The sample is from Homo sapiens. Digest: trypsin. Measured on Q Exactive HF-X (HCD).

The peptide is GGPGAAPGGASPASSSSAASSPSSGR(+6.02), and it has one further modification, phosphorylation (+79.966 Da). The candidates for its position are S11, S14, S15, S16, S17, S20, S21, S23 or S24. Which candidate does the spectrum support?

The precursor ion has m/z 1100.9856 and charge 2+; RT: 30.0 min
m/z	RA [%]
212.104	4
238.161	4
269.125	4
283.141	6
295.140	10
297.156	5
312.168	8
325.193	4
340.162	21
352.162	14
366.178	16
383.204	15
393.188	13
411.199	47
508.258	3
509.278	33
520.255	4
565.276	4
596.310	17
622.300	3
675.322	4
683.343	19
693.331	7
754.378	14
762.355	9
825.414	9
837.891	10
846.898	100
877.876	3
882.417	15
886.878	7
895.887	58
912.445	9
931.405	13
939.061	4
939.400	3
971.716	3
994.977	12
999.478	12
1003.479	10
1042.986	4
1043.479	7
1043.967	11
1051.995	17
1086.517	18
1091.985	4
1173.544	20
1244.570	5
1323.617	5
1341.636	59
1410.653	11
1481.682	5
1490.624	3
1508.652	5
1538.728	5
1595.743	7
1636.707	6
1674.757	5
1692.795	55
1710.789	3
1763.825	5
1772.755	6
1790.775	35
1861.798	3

Ion(s) y13 at 1173.544, y14 at 1244.570 and y15 at 1341.636: match for S11, no match for S14. S11 fits y12 at 1086.517, y13 at 1173.544 and y15 at 1341.636; the alternative, S15, fails to. y12 at 1086.517, y13 at 1173.544 and y15 at 1341.636 will fit S11 but will not fit S16. The peptide is GGPGAAPGGAS(+79.97)PASSSSAASSPSSGR(+6.02), with the modification on S11.

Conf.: 0.99
Ion assignments: [(212.104, "b3"), (238.161, "y2"), (269.125, "b4"), (283.141, "internal GPGA"), (297.156, "internal PGAA"), (312.168, "a5"), (325.193, "y3"), (340.162, "b5"), (383.204, "a6"), (393.188, "b6-H2O"), (411.199, "b6"), (508.258, "b7"), (509.278, "y5"), (565.276, "b8"), (596.310, "y6"), (622.300, "b9"), (675.322, "b10-H2O"), (683.343, "y7"), (693.331, "b10"), (754.378, "y8"), (762.355, "b11-H3PO4"), (825.414, "y9"), (846.898, "y20-H3PO4++"), (882.417, "y21-H3PO4++"), (886.878, "y20-H2O++"), (895.887, "y20++"), (912.445, "y10"), (931.405, "y21++"), (994.977, "y24-H3PO4++"), (999.478, "y11"), (1043.967, "y24++"), (1051.995, "p-H3PO4++"), (1086.517, "y12"), (1091.985, "p-H2O++"), (1173.544, "y13"), (1244.570, "y14"), (1323.617, "y15-H2O"), (1341.636, "y15"), (1410.653, "y16-H3PO4"), (1481.682, "y17-H3PO4"), (1490.624, "y16-H2O"), (1508.652, "y16"), (1538.728, "y18-H3PO4"), (1595.743, "y19-H3PO4"), (1636.707, "y18"), (1692.795, "y20-H3PO4"), (1763.825, "y21-H3PO4"), (1772.755, "y20-H2O"), (1790.775, "y20"), (1861.798, "y21")]